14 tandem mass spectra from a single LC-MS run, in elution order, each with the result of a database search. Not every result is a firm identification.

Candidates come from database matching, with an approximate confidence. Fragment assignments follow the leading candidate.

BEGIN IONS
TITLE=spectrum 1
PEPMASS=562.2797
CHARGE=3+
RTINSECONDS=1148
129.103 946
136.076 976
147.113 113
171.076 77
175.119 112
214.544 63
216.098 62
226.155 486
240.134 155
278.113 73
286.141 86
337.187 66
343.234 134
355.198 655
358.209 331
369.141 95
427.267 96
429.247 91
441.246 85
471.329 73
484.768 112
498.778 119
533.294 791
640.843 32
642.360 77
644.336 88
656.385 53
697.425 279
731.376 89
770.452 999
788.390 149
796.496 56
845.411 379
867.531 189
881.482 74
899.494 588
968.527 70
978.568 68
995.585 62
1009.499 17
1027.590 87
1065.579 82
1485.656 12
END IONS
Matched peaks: y1 (175.119) | y6 (656.385) | y9 (968.527) | y9(2+) (484.768) | y10 (1065.579) | y10(2+) (533.294) | y12(2+) (640.843)
Ranking: {"ESSTSQPPSQAGPQKR": "90%"}
Chemical formula: C68H113N23O27 | Intensity explained: 14% | From protein: G2 and S phase-expressed protein 1 (Gtse1, Q8R080) | Protein positions: 198-213
Likely interfering peptide: KQAVPEKPVK, 2+, precursor 562.35. Ions: y1 (147.113) | y3 (343.234) | b4 (427.267) | y4 (471.329) | y6 (697.425) | y7 (796.496) | y8 (867.531) | y9 (995.585)

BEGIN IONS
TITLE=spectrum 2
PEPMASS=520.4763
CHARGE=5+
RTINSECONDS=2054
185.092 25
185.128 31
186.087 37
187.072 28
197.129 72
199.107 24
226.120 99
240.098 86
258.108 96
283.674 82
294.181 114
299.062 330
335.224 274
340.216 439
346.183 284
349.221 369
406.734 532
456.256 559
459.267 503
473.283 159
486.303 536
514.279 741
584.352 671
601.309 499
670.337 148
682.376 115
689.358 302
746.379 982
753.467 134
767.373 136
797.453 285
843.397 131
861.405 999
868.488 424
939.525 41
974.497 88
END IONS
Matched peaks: y4 (486.303) | y7 (797.453) | y8 (868.488) | y9 (939.525) | b12(2+) (689.358) | b17(3+) (601.309)
Ranking: {"AREEGRAPEQRPAPNAAPVDPTLR": "60%", "anything else": "40%"}

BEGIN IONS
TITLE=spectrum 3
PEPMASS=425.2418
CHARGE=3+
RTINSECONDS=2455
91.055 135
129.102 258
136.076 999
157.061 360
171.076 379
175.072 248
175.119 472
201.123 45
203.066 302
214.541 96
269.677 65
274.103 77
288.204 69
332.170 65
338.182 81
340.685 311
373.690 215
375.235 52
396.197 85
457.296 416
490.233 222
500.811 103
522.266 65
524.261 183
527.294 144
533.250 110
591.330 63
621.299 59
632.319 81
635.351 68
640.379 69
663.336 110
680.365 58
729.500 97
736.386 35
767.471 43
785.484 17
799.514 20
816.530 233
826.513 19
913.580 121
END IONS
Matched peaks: y6 (729.500) | y7 (816.530) | y8 (913.580) | y8(2+) (457.296) | y9(2+) (500.811) | b2 (203.066) | b3 (274.103) | y1-18 (129.102) | a2 (175.072)
Ranking: {"SDASPSSIRILK": "90%"}
Chemical formula: C54H96N16O19 | Intensity explained: 28% | From protein: DNA replication licensing factor MCM5 (Mcm5, P49718) | Protein positions: 130-141

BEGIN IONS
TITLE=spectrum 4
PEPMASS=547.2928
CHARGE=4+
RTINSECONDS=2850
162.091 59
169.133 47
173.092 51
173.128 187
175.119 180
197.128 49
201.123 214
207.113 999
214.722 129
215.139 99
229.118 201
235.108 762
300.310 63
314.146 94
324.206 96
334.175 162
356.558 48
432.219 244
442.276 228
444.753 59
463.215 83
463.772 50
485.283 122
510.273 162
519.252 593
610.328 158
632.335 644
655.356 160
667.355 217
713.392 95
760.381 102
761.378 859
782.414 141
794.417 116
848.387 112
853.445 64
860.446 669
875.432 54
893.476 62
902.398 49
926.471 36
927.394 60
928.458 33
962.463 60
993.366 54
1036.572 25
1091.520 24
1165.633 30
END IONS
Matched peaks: y1 (175.119) | y8(2+) (444.753) | y9(2+) (510.273) | y11(2+) (610.328) | y12(2+) (667.355) | y14(2+) (760.381) | b4 (442.276) | b7 (782.414) | b8 (853.445) | b18(2+) (928.458) | b10-17(2+) (519.252)
Ranking: {"VRVSPQDANSLMANGTLTRR": "90%"}
Chemical formula: C89H156N32O30S | Intensity explained: 22%
Likely interfering peptide: SFVELSGAER, 2+, precursor 547.78. Ions: b2 (235.108) | b3 (334.175) | y4 (432.219) | b4 (463.215) | y6 (632.335) | y7 (761.378) | y8 (860.446)

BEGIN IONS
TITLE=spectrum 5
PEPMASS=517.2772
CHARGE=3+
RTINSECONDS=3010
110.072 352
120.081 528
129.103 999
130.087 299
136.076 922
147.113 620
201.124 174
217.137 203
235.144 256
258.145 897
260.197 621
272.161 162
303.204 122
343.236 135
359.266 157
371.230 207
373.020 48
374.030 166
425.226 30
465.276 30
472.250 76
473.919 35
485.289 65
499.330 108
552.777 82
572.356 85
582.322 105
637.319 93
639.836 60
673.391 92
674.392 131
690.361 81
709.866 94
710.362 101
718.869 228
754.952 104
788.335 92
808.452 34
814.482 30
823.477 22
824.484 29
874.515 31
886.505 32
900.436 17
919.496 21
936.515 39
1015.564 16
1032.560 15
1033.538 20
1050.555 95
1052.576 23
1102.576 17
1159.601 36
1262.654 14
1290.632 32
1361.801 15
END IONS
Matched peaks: y1 (147.113) | y3 (425.226) | y6 (808.452) | y7 (936.515) | y8 (1050.555) | y9(2+) (582.322) | y10(2+) (639.836) | y11(2+) (690.361) | y12(2+) (718.869) | b3 (272.161) | y1-18 (129.103) | y1-17 (130.087) | y8-17 (1033.538) | y12-18(2+) (709.866) | y12-17(2+) (710.362) | imm(F) (120.081)
Ranking: {"IGTDINQNRLFMK": "99%"}
Chemical formula: C67H112N20O20S | Intensity explained: 38% | From protein: CWF19-like protein 2 (Cwf19l2, Q8BG79) | Protein positions: 601-613

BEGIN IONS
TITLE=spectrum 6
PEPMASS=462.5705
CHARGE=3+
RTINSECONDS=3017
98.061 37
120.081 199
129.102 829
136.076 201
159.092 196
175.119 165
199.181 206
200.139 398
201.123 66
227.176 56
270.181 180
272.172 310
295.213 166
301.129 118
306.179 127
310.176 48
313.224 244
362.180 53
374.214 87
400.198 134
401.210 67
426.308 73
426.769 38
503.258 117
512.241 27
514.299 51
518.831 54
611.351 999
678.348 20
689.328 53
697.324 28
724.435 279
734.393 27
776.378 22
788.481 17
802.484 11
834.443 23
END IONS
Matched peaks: y1 (175.119) | y3 (374.214) | y4 (503.258) | y5 (689.328) | y6 (776.378) | b2 (301.129) | b3 (400.198) | imm(Y) (136.076) | imm(W) (159.092)
Ranking: {"YHVPLSWEQAR": "99%"}
Chemical formula: C64H92N18O17 | Intensity explained: 19% | From protein: Germinal-center associated nuclear protein (Mcm3ap, Q9WUU9) | Protein positions: 1778-1788

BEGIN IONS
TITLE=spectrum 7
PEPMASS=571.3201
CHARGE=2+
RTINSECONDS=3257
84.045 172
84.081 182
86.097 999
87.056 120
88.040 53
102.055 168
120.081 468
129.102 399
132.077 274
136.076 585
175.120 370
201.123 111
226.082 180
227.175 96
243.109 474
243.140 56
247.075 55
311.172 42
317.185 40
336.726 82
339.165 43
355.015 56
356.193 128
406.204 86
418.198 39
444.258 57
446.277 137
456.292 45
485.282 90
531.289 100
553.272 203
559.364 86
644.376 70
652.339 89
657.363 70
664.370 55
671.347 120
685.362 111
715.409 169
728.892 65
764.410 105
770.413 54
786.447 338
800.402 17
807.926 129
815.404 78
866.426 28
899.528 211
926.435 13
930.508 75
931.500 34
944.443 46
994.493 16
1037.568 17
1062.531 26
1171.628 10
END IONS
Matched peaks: y1 (175.120) | y4 (531.289) | y5 (644.376) | y6 (715.409) | y7 (786.447) | y8 (899.528) | b2 (243.109) | b3 (356.193) | b2-17 (226.082) | b3-17 (339.165) | a1 (87.056) | IL internal (227.175) | imm(Q-17) (84.045) | imm(L/I) (86.097) | imm(D) (88.040)
Ranking: {"NQIAAILQDR": "99%"}
Chemical formula: C48H84N16O16 | Intensity explained: 44% | From protein: Cell division control protein 6 homolog (Cdc6, O89033) | Protein positions: 351-360

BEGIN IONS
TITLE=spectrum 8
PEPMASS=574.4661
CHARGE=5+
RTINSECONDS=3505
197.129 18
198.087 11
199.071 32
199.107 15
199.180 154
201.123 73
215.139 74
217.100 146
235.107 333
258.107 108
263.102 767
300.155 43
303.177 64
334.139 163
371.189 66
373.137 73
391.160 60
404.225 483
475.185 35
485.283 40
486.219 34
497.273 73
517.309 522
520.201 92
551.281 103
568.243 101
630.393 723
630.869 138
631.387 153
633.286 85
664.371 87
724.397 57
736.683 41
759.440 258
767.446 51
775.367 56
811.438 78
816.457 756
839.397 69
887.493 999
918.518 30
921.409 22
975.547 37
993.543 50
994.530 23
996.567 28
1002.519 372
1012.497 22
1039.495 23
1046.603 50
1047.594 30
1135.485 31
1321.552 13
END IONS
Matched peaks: y6 (630.393) | y7 (767.446) | y9 (993.543) | y9(2+) (497.273) | y13(2+) (775.367) | y14(2+) (839.397) | y18(3+) (736.683) | y9-18 (975.547)
Ranking: {"TSEDDIMYHVKYDDYPEHGVDIVK": "90%"}
Chemical formula: C127H186N30O44S | Intensity explained: 14% | From protein: E3 ubiquitin-protein ligase UHRF1 (Uhrf1, Q8VDF2) | Protein positions: 173-196
Likely interfering peptide: FDAGELITQR, 2+, precursor 575.30. Ions: b2 (263.102) | y2 (303.177) | b3 (334.139) | b4 (391.160) | y3 (404.225) | y4 (517.309) | y6 (759.440) | y7 (816.457)

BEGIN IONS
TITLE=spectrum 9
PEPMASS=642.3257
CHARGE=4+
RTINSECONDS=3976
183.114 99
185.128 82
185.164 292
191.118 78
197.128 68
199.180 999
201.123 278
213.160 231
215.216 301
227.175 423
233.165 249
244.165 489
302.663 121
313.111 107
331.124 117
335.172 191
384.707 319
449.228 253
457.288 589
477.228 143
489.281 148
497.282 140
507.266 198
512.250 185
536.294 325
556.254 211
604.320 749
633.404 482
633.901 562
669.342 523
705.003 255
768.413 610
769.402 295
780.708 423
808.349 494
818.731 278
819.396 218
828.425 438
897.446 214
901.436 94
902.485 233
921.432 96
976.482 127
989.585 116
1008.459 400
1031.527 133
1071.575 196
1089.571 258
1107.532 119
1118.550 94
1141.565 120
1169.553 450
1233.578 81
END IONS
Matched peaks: y4 (457.288) | y8 (902.485) | y9 (1031.527) | y10 (1118.550) | y11 (1233.578) | y19(3+) (780.708) | b2 (227.175) | y7-17 (828.425) | y9-18(2+) (507.266) | a2 (199.180)
Ranking: {"ILIDIREYWMDSEGEMKPGRK": "90%"}
Chemical formula: C113H180N30O34S2 | Intensity explained: 25% | From protein: Activated RNA polymerase II transcriptional coactivator p15 (Sub1, P11031) | Protein positions: 81-101

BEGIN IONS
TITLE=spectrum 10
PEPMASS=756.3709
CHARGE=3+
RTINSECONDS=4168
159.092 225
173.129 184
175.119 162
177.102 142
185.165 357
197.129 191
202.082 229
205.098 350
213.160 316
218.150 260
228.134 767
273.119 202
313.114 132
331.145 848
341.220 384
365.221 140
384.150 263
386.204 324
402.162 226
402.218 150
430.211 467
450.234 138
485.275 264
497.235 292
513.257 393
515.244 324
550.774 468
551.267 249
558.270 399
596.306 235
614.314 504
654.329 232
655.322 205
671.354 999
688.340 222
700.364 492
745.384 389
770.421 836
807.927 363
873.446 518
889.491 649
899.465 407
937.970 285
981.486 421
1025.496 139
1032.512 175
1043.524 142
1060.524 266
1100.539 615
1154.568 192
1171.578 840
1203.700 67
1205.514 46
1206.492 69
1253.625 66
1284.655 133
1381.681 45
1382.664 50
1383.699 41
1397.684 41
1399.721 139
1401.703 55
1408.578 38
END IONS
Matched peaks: y2 (218.150) | y3 (365.221) | y12 (1399.721) | y12(2+) (700.364) | y14(2+) (807.927) | y15(2+) (873.446) | y16(2+) (937.970) | y17(2+) (981.486) | y18(3+) (688.340) | y19(2+) (1060.524) | b2 (205.098) | y11-18 (1284.655) | a2 (177.102)
Ranking: {"FGTSEMSKPFRIGFEGMFAK": "99%"}
Chemical formula: C104H155N25O28S2 | Intensity explained: 20% | From protein: E3 SUMO-protein ligase RanBP2 (Ranbp2, Q9ERU9) | Protein positions: 1538-1557

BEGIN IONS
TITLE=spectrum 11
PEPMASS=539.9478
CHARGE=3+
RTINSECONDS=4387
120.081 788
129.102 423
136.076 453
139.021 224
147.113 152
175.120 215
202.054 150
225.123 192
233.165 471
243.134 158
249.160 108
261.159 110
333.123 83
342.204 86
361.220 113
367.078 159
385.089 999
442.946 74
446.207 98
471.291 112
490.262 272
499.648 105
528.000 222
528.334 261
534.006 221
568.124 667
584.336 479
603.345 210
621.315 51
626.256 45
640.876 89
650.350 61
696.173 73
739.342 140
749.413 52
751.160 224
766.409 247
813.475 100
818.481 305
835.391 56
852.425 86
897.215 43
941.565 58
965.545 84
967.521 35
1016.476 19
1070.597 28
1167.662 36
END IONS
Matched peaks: y1 (175.120) | y3 (361.220) | y4 (490.262) | y5 (603.345) | y6 (766.409) | b5 (626.256) | b6 (739.342) | b7 (852.425) | imm(F) (120.081) | imm(Y) (136.076)
Ranking: {"EFHDPLIYIESVR": "99%"}
Chemical formula: C75H112N18O22 | Intensity explained: 27% | From protein: Protein Jumonji (Jarid2, Q62315) | Protein positions: 564-576

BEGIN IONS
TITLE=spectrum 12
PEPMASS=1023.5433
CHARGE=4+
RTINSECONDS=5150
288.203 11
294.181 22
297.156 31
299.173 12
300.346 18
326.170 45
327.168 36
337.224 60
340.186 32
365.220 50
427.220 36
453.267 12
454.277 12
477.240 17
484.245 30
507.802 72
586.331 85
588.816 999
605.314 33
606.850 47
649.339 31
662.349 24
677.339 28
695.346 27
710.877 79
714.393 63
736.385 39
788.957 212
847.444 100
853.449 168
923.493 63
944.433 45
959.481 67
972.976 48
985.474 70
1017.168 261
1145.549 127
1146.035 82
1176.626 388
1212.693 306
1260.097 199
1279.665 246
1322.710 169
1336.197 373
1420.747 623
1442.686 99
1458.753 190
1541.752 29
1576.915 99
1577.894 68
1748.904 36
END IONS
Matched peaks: y8 (736.385) | y12 (1176.626) | y12(2+) (588.816) | y13(2+) (662.349) | y14 (1420.747) | y14(2+) (710.877) | b9 (959.481) | b11(2+) (605.314) | b13(2+) (677.339) | b14(3+) (484.245) | b18(2+) (923.493) | b25(2+) (1279.665) | b25(3+) (853.449) | b26(2+) (1336.197) | PPV internal (294.181) | PLD internal (326.170) | PQT internal (327.168) | TPLD internal (427.220)
Ranking: {"TEGSSLRDLLHSGPGKLPQTPLDTGIPFPPVFSSSSAVAK": "90%"}
Chemical formula: C183H292N48O58 | Intensity explained: 55% | From protein: Lysine-specific demethylase 3B (Kdm3b, Q6ZPY7) | Protein positions: 1289-1328

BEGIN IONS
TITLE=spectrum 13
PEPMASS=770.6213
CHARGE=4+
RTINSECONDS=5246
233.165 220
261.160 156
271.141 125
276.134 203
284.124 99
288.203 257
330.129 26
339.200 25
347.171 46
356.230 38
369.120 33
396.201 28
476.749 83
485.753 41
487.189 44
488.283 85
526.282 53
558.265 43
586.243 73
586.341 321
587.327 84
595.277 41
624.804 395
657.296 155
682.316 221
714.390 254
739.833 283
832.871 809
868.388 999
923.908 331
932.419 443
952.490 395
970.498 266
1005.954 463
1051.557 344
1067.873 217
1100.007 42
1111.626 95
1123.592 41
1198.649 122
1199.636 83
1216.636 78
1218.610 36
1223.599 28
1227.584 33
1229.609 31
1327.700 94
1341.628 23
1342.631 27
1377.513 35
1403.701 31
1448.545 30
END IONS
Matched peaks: y2 (288.203) | y4 (488.283) | y11(2+) (624.804) | y12(2+) (682.316) | y13(2+) (739.833) | y14(2+) (832.871) | y15(2+) (868.388) | y16(2+) (932.419) | y17(2+) (1005.954) | b4 (487.189) | b6 (657.296) | b9 (970.498) | b9(2+) (485.753) | b11 (1216.636) | y16-17(2+) (923.908) | b9-18 (952.490) | b9-18(2+) (476.749) | b10-18 (1051.557) | b10-18(2+) (526.282) | FQ internal (276.134) | EEA internal (330.129) | FQA internal (347.171)
Ranking: {"FSDHVALLSVFQAWDDARMSGEEAEIR": "90%"}
Chemical formula: C135H203N37O44S | Intensity explained: 71% | From protein: ATP-dependent RNA helicase A (Dhx9, O70133) | Protein positions: 914-940

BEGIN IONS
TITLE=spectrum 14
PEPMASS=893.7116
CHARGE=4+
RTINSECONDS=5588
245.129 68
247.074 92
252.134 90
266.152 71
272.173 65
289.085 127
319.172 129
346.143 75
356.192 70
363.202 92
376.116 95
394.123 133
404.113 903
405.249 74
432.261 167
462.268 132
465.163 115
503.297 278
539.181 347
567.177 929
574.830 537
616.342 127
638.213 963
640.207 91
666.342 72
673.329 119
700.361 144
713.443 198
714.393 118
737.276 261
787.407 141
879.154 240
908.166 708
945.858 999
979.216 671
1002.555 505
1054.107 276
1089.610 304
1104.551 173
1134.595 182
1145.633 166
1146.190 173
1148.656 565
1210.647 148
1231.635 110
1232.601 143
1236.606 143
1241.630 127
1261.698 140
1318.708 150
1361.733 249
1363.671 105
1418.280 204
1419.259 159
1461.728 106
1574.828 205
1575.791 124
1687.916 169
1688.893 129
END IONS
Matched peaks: y11 (1148.656) | y11(2+) (574.830) | y24(3+) (879.154) | y25(2+) (1361.733) | y25(3+) (908.166) | y26(2+) (1418.280) | y26(3+) (945.858) | y28(3+) (1002.555) | b2 (289.085) | b3 (404.113) | b4 (567.177) | b5 (638.213) | b6 (737.276) | y5-17(2+) (266.152) | b29-18(2+) (1575.791) | a3 (376.116) | a4 (539.181) | DDY internal (394.123) | DDYA internal (465.163)
Ranking: {"(ac)-MDDYAVLSDTELAAVLRQYNIPHGPIVGSTRK": "90%"}
Chemical formula: C157H251N43O50S | Intensity explained: 57% | From protein: Emerin (Emd, O08579) | Protein positions: 1-32

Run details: Derived from Mus musculus. Sample conditions: material: nuclear extract; extract: GFP-trap immunoprecipitate. Digestion was done with trypsin. Acquisition: HCD on Q Exactive HF-X.